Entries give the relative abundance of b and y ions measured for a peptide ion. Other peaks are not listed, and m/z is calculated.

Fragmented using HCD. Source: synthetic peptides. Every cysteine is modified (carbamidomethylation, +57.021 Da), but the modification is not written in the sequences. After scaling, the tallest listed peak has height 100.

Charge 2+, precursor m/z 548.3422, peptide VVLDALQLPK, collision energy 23
  147.113;1 (y1)
  199.144;73 (b2)
  244.166;13 (y2)
  312.228;8 (b3)
  357.250;7 (y3)
  427.255;4 (b4)
  449.274;20 (y8²⁺)
  485.308;6 (y4)
  498.292;4 (b5)
  498.808;5 (y9²⁺)
  598.392;9 (y5)
  611.376;2 (b6)
  669.429;12 (y6)
  739.435;3 (b7)
  784.456;32 (y7)
  852.519;4 (b8)
  897.540;100 (y8)
  996.609;5 (y9)

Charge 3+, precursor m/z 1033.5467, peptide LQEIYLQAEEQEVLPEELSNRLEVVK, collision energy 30
  147.113;8 (y1)
  242.150;79 (b2)
  246.181;7 (y2)
  345.250;7 (y3)
  371.193;100 (b3)
  484.277;25 (b4)
  647.340;23 (b5)
  706.891;35 (y12²⁺)
  760.424;10 (b6)
  763.433;13 (y13²⁺)
  812.967;4 (y14²⁺)
  877.488;7 (y15²⁺)
  888.483;5 (b7)
  941.518;12 (y16²⁺)
  944.552;8 (y8)
  1006.039;18 (y17²⁺)
  1057.636;4 (y9)
  1070.560;35 (y18²⁺)
  1106.079;69 (y19²⁺)
  1170.108;58 (y20²⁺)
  1186.679;2 (y10)
  1217.605;4 (b10)
  1226.650;60 (y21²⁺)
  1308.182;70 (y22²⁺)
  1364.724;25 (y23²⁺)
  1412.774;67 (y12)
  1429.245;29 (y24²⁺)
  1525.858;19 (y13)
  1624.927;7 (y14)

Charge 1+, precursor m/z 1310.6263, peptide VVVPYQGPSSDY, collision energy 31
  182.081;6 (y1)
  199.144;18 (b2)
  297.108;4 (y2)
  298.213;8 (b3)
  384.140;6 (y3)
  395.265;6 (b4)
  471.172;3 (y4)
  558.329;2 (b5)
  568.225;64 (y5)
  625.246;89 (y6)
  686.387;6 (b6)
  743.409;5 (b7)
  753.305;32 (y7)
  916.368;8 (y8)
  1013.421;100 (y9)
  1112.490;14 (y10)

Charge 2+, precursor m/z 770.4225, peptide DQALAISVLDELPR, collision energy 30
  175.119;11 (y1)
  244.093;66 (b2)
  272.172;24 (y2)
  315.130;100 (b3)
  385.256;8 (y3)
  428.214;28 (b4)
  499.251;32 (b5)
  514.298;23 (y4)
  612.335;8 (b6)
  629.325;21 (y5)
  742.409;30 (y6)
  841.478;23 (y7)
  928.510;88 (y8)
  1041.594;66 (y9)
  1112.631;71 (y10)
  1155.589;3 (b11)
  1225.715;16 (y11)
  1296.752;16 (y12)

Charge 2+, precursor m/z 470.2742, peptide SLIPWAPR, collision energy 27
  201.123;31 (b2)
  272.172;1 (y2)
  313.674;68 (y5²⁺)
  314.207;5 (b3)
  343.209;5 (y3)
  370.216;7 (y6²⁺)
  529.288;8 (y4)
  626.341;100 (y5)
  739.425;7 (y6)

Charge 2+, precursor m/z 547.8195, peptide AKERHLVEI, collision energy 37
  132.102;18 (y1)
  200.139;6 (b2)
  261.145;7 (y2)
  311.675;15 (b5²⁺)
  329.182;4 (b3)
  360.213;4 (y3)
  368.217;100 (b6²⁺)
  417.751;55 (b7²⁺)
  482.272;25 (b8²⁺)
  485.283;20 (b4)
  512.301;5 (y8²⁺)
  622.342;51 (b5)
  735.426;56 (b6)
  766.457;10 (y6)
  834.494;36 (b7)
  895.500;30 (y7)
  963.537;17 (b8)
  1023.595;2 (y8)

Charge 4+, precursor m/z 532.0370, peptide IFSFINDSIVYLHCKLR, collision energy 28
  175.119;3 (y1)
  261.160;17 (b2)
  288.203;2 (y2)
  348.192;9 (b3)
  357.197;10 (y5²⁺)
  363.539;4 (y8³⁺)
  401.234;2 (y9³⁺)
  413.739;13 (y6²⁺)
  416.298;2 (y3)
  495.260;50 (b4)
  544.296;1 (y13³⁺)
  544.805;100 (y8²⁺)
  576.329;9 (y4)
  593.319;2 (y14³⁺)
  601.347;38 (y9²⁺)
  608.344;6 (b5)
  644.863;30 (y10²⁺)
  702.377;28 (y11²⁺)
  713.388;13 (y5)
  722.387;2 (b6)
  759.398;37 (y12²⁺)
  815.940;23 (y13²⁺)
  826.472;8 (y6)
  837.414;5 (b7)
  889.475;6 (y14²⁺)
  924.446;4 (b8)
  932.991;3 (y15²⁺)
  989.535;8 (y7)
  1088.603;3 (y8)

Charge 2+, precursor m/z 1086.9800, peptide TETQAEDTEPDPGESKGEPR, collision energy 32
  175.119;3 (y1)
  231.098;10 (b2)
  272.172;21 (y2)
  332.145;3 (b3)
  458.236;6 (y4)
  460.204;3 (b4)
  531.241;7 (b5)
  586.331;3 (y5)
  660.284;4 (b6)
  673.363;7 (y6)
  775.310;4 (b7)
  876.358;4 (b8)
  921.411;2 (y17²⁺)
  956.480;100 (y9)
  971.935;5 (y18²⁺)
  1005.401;5 (b9)
  1168.559;38 (y11)
  1217.480;3 (b11)
  1297.602;6 (y12)
  1398.650;9 (y13)
  1513.677;8 (y14)
  1642.719;7 (y15)
  1713.756;7 (y16)
  1901.788;2 (b18)

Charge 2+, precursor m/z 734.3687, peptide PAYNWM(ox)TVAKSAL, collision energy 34
  132.102;12 (y1)
  169.097;100 (b2)
  203.139;8 (y2)
  290.171;4 (y3)
  332.160;33 (b3)
  418.266;32 (y4)
  446.203;31 (b4)
  489.303;27 (y5)
  511.771;1 (y9²⁺)
  588.372;5 (y6)
  632.283;15 (b5)
  633.303;8 (b11²⁺)
  668.821;2 (b12²⁺)
  689.419;11 (y7)
  779.318;6 (b6)
  880.366;7 (b7)
  979.434;4 (b8)
  1022.534;5 (y9)
  1050.471;6 (b9)
  1136.577;4 (y10)
  1299.640;4 (y11)
  1370.677;3 (y12)